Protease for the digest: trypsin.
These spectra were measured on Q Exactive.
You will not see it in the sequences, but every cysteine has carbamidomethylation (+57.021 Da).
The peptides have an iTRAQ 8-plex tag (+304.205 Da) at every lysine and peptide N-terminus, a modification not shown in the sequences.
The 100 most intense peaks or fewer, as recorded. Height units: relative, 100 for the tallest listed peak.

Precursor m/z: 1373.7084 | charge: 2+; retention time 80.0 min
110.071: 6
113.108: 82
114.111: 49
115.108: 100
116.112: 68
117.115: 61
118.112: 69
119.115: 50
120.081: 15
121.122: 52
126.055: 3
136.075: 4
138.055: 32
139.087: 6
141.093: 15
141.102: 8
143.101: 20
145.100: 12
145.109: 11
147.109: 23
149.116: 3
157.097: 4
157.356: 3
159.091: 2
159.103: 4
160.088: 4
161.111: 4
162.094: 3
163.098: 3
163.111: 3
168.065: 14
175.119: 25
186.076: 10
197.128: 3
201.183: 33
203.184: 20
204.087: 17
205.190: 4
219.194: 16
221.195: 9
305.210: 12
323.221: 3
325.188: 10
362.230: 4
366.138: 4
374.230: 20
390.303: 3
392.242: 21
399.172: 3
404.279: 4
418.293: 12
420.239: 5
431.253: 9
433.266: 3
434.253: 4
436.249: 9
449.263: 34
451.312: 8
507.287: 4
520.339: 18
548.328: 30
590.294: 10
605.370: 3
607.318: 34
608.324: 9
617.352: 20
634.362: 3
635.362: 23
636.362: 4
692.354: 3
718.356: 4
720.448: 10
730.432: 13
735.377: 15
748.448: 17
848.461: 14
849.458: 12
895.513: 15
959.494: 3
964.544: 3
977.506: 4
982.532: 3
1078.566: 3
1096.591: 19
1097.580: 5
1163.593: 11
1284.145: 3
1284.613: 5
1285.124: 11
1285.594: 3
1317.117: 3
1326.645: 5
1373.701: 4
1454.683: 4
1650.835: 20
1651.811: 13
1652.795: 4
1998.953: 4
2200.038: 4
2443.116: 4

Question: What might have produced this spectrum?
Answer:
1) SGVSLFSNPVQYWEIQPSTFR (very high)

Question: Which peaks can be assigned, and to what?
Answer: reporter ion (115.108), reporter ion (113.108), reporter ion (118.112), reporter ion (116.112), reporter ion (117.115), reporter ion (121.122), reporter ion (119.115), reporter ion (114.111), y5 (607.318), b2 (449.263), b3 (548.328), y1 (175.119), b4 (635.362), b1 (392.242), b4-H2O (617.352), y13 (1650.835), b8 (1096.591), a3 (520.339), b5 (748.448), b6 (895.513), y6 (735.377), y7 (848.461), b5-H2O (730.432), y7 isotope (849.458), tag ion (305.210), y9 (1163.593), y5-NH3 (590.294), internal PVQ (325.188), y5 isotope (608.324), b2-H2O (431.253), y10 (1326.645), y8 (977.506), Y immonium (136.075), y11 (1454.683), b4 isotope (636.362), precursor++ (1373.701), y16 (1998.953), internal GV (157.097), y6-NH3 (718.356), b7-H2O (964.544), b8-H2O (1078.566), b7 (982.532), internal PV (197.128), y8-H2O (959.494), W immonium (159.091)

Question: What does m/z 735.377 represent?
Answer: It is y6 at m/z 735.377: the last 6 residues (QPSTFR), charge 1+.

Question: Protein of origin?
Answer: Decorin (DCN, P07585), residues 325 to 345.

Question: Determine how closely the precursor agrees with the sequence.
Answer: Calculation gives m/z 1373.7107, hence an error of -1.7 ppm.